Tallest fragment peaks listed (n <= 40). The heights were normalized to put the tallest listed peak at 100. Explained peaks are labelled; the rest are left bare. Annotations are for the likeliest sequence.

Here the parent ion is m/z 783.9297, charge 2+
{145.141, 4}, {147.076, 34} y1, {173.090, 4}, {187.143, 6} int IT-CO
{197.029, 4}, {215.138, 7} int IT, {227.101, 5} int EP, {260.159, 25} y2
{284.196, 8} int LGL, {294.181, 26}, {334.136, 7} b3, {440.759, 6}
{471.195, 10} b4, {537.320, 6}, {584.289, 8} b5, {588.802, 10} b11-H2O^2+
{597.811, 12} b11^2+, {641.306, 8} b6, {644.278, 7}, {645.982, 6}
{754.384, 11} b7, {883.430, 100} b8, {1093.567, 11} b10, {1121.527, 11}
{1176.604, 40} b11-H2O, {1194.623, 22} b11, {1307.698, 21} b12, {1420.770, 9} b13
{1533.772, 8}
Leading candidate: DFAHLGLEPITLLQ
Reliability: 99%
Modified residues: none; Error: -0.3 ppm; Cleavages seen: 10 of 13; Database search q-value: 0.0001; From protein: Serine/threonine-protein kinase/endoribonuclease IRE1 (ERN1, O75460); Residues: 657-670; Protein's organism: Homo sapiens; Precursor neutral mass: 1565.845 Da; Specificity: one end was not made by the enzyme

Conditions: The analysed material came from Homo sapiens. Proteolysis was carried out with trypsin. Tandem mass spectra were obtained on Q Exactive. The software merged each recognised isotope cluster into one peak at charge 1.